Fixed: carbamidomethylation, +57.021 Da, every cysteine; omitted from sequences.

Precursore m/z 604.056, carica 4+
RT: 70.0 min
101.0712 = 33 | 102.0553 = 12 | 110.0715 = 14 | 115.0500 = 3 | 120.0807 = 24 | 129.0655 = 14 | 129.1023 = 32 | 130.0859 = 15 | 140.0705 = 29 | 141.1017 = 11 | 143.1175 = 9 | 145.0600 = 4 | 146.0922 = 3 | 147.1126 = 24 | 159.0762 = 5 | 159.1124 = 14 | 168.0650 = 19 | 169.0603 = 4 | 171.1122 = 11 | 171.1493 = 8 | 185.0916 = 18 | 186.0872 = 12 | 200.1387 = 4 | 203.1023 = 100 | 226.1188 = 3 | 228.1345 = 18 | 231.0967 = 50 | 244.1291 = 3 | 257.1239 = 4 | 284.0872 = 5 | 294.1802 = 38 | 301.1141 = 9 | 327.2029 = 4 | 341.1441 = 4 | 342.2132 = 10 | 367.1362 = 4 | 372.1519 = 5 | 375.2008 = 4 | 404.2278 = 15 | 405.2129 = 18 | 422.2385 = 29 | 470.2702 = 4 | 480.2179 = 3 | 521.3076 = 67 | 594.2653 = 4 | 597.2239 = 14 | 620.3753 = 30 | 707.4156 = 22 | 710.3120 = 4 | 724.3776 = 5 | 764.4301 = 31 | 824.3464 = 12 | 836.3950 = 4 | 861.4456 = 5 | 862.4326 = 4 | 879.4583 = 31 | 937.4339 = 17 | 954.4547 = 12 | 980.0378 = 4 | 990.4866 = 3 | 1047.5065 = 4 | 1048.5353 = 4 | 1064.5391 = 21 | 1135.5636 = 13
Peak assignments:
- 147.1126: y1+
- 294.1802: y2+
- 422.2385: y3+
- 521.3076: y4+
- 620.3753: y5+
- 707.4156: y6+
- 764.4301: y7+
- 879.4583: y8+
- 1064.5391: y10+
- 1135.5636: y11+
- 231.0967: b2+
- 824.3464: b7+
- 129.1023: y1-H2O+
- 130.0859: y1-NH3+
- 404.2278: y3-H2O+
- 405.2129: y3-NH3+
- 861.4456: y8-H2O+
- 862.4326: y8-NH3+
- 990.4866: y9-NH3+
- 1047.5065: y10-NH3+
- 203.1023: a2+
- 129.0655: int. AG
- 143.1175: int. VA-CO
- 145.0600: int. GS
- 171.1122: int. VA
- 186.0872: int. GQ
- 200.1387: int. IN-CO
- 226.1188: int. GSV-H2O
- 228.1345: int. IN
- 244.1291: int. GSV
- 257.1239: int. AGQ
- 301.1141: int. GQD
- 327.2029: int. VVQ
- 367.1362: int. NDH
- 372.1519: int. AGQD
- 375.2008: int. VQF
- 480.2179: int. NDHI
- 101.0712: imm Q
- 102.0553: imm E
- 110.0715: imm H
- 120.0807: imm F
First choice: TENNDHINLKVAGQDGSVVQFK (very strong)
Formula: C103H165N31O36 | Backbone bonds with an ion: 12 of 21 | Organism: Homo sapiens | Residues the ladder does not order: T1-E2, N3-I7, N8-V11, G13-Q14

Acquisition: Organism of origin: Homo sapiens. The sample: material: cells; method: Q Exactive LC-MS/MS. Precursors were fragmented using HCD.